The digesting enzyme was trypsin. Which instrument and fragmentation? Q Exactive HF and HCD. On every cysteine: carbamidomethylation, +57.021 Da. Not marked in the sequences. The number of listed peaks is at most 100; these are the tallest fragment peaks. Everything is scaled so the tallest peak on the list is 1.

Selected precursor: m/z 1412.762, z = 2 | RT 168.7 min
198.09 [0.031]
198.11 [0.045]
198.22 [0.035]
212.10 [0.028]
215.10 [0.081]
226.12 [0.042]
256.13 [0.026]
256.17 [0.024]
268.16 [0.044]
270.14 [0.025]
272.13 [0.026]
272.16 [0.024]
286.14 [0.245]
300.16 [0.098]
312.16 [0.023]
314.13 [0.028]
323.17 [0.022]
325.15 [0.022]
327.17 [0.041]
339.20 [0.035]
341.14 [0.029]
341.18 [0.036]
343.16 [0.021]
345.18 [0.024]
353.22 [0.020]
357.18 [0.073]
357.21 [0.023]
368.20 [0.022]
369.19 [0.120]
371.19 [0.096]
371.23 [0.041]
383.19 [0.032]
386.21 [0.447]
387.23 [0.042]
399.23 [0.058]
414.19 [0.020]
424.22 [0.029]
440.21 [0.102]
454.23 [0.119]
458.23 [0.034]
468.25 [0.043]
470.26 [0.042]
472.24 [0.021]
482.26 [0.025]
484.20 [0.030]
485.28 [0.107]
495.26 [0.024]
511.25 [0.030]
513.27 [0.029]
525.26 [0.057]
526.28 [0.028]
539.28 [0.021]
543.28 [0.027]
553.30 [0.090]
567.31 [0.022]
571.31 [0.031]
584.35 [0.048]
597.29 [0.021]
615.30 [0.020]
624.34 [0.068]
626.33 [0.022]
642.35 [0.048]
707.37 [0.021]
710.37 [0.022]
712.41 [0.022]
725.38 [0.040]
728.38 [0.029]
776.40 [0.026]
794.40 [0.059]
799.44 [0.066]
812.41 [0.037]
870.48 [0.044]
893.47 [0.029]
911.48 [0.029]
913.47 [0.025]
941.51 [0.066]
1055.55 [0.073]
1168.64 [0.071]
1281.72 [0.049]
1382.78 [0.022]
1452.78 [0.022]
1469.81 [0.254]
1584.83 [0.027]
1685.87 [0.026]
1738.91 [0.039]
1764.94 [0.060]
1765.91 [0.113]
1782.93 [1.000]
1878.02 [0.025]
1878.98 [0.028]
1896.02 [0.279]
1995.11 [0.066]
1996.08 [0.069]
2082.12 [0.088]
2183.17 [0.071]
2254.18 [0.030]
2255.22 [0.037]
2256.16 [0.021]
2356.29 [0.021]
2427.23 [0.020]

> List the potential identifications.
{"VDAIATATSVIPTDSTILNAASQVVPNR": "99%"}

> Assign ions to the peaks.
1782.93 y17; 386.21 y3; 1896.02 y18; 1469.81 y14; 286.14 b3; 369.19 y3-NH3; 1765.91 y17-NH3; 485.28 y4; 300.16 int DAI; 371.19 int DAIA; 553.30 b6-H2O; 2082.12 y20; 215.10 b2; 1055.55 y10; 2183.17 y21; 1168.64 y11; 624.34 b7-H2O; 1995.11 y19; 799.44 y7; 941.51 y9; 1764.94 y17-H2O; 399.23 b4; 1281.72 y12; 584.35 y5; 642.35 b7; 870.48 y8; 468.25 y4-NH3; 470.26 b5; 725.38 b8-H2O; 812.41 b9-H2O; 571.31 b6; 2254.18 y22; 911.48 b10-H2O; 212.10 int PN; 314.13 int PTD; 1878.98 y18-NH3; 1584.83 y15; 272.13 y2-NH3; 1685.87 y16; 1878.02 y18-H2O; 256.17 int AIA; 345.18 int ATAT; 357.21 int AIAT; 368.20 y3-H2O; 1452.78 y14-NH3; 712.41 y6; 1382.78 y13; 615.30 int PTDSTI

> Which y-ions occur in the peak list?
y3, y4, y5, y6, y7, y8, y9, y10, y11, y12, y13, y14, y15, y16, y17, y18, y19, y20, y21 and y22.

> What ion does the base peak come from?
The ion y17 accounts for m/z 1782.93: the last 17 residues (PTDSTILNAASQVVPNR), charge 1+.